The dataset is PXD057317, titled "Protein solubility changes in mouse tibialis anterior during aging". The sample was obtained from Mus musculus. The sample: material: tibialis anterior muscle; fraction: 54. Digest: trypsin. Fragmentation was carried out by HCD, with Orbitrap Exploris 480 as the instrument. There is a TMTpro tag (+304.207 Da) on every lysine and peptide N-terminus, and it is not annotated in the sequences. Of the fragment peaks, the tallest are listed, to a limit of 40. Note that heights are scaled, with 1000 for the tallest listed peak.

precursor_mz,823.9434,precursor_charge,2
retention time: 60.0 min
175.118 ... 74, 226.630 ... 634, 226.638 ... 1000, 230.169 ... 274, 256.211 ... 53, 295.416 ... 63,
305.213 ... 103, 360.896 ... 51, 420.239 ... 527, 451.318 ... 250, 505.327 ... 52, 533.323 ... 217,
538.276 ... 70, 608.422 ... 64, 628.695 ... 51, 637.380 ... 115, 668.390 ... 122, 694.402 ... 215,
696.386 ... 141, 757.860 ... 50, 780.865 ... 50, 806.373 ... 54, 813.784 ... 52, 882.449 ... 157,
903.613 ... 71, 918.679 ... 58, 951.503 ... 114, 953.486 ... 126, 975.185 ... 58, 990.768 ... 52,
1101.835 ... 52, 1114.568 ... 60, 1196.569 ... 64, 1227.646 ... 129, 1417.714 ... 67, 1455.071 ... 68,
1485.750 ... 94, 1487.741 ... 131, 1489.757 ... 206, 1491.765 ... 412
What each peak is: 420.24 is b1; 451.32 is y1; 533.32 is b2; 694.40 is y4; 882.45 is b5; 696.39 is b3; 1227.65 is y9; 953.49 is b6; 668.39 is a3; 637.38 is y3; 951.50 is y7; 305.21 is whole tag; 1196.57 is b9; 1114.57 is y8; 505.33 is a2
Putative IDs:
1. DLYEGAGGEK (99%)
Modified residues: only the fixed ones; Monoisotopic mass: 1645.8808 Da; Error: -5.2 ppm; Explained intensity: 39%; Bond coverage: 7 of 9; Protein: Cardiomyopathy-associated protein 5 (Cmya5, E9QLJ0); Protein positions: 2810-2819; Organism: Mus musculus; Neutral mass: 1645.872 Da; Residues the ladder does not order: E4-G5, G8-E9